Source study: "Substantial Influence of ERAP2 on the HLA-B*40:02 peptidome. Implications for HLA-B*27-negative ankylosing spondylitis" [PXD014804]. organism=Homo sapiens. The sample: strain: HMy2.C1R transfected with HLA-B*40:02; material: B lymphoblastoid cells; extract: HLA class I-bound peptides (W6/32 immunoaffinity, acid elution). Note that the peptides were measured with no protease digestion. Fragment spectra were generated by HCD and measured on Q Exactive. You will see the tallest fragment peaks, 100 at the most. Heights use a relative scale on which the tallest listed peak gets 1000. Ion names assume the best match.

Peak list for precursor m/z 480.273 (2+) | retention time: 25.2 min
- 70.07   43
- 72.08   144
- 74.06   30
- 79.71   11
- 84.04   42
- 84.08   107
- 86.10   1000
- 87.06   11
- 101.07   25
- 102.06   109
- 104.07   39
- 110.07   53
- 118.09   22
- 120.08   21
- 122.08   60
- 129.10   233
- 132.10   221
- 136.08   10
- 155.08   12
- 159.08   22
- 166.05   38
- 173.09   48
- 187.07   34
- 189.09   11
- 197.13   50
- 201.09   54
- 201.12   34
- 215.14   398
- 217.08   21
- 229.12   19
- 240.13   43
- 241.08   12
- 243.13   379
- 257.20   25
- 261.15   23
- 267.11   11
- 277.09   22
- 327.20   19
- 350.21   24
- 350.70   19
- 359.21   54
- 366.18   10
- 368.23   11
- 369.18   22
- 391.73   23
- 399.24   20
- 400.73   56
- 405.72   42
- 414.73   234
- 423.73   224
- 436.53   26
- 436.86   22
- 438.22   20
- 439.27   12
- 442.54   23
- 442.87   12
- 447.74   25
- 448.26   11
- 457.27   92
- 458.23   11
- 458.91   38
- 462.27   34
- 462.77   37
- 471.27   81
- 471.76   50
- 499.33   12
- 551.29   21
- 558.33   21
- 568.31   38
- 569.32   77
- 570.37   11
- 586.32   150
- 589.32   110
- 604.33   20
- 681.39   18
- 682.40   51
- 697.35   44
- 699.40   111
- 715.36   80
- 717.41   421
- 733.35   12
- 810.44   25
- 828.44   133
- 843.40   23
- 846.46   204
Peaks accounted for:
84.04  imm(E-H2O)
84.08  imm(K-NH3)
86.10  imm(L/I)
102.06  imm(E)
132.10  y1
173.09  int AE-CO
201.09  int AE
215.14  a2
243.13  b2
257.20  int KK
261.15  y2
350.21  b6^2+
350.70  y6-NH3^2+
359.21  y6^2+
405.72  b7-H2O^2+
414.73  b7^2+
423.73  y7^2+
457.27  int EKKA
458.23  int KAEE
471.76  parent-NH3^2+
499.33  b4
589.32  y5
681.39  b6-H2O
699.40  b6
717.41  y6
810.44  b7-H2O
828.44  b7
846.46  y7
Best match: LEKKAEEL [firm]
Mods: none
Elemental formula: C42H74N10O15
Monoisotopic mass: 958.5335 Da
Bond coverage: 6 of 7
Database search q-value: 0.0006
Residues whose order the peaks leave open: A5-E6